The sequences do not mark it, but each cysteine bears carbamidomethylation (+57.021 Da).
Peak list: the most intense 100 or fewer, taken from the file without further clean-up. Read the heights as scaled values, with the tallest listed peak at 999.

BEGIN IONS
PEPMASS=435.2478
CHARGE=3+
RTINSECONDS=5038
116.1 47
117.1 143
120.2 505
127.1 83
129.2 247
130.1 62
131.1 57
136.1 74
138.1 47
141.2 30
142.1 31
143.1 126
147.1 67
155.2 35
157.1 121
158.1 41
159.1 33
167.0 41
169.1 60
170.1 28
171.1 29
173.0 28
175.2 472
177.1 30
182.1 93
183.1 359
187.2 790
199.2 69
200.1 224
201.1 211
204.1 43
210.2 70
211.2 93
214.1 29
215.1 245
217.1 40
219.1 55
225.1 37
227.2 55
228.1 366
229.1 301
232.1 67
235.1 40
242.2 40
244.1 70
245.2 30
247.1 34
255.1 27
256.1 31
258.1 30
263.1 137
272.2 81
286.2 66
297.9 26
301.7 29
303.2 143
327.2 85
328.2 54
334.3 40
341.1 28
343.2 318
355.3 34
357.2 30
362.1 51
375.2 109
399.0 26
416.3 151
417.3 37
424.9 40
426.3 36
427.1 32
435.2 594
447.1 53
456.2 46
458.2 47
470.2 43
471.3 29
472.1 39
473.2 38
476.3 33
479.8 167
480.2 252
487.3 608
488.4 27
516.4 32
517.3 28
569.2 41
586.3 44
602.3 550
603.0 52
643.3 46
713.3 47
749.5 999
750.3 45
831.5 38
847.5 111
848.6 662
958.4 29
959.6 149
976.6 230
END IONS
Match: IDVQVFDALKR [99%]
Cleavages seen: 8 of 10 | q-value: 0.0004 | Source protein: Probable threonine--tRNA ligase, cytoplasmic (AB1Y20_004623, A0AB34IZL9) | Position in protein: 586-596 | Precursor neutral mass: 1302.722 Da | Order not fixed by the main ion series: I1-V3
Fragment ions:
- Imm-F, 120.2
- y1-18, 157.1
- y1, 175.2
- b2-18, 211.2
- y2-17, 286.2
- y5(2+), 301.7
- y2, 303.2
- y6(2+), 375.2
- y3, 416.3
- y3 iso1, 417.3
- b4, 456.2
- y8-18(2+), 479.8
- y4, 487.3
- y4 iso1, 488.4
- y5, 602.3
- y6, 749.5
- y6 iso1, 750.3
- y7, 848.6
- y8-17, 959.6
- y8, 976.6

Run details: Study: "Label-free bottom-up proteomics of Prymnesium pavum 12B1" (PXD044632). Sample origin: Prymnesium parvum. Recorded for this sample: strain: 12B1; material: lyophilized cell pellet; extract: tryptic peptides (urea/SDS lysate). Proteins were subjected to digestion with trypsin. Which instrument and fragmentation? Orbitrap Fusion and HCD. Expect fragment mass errors of up to 0.5 m/z.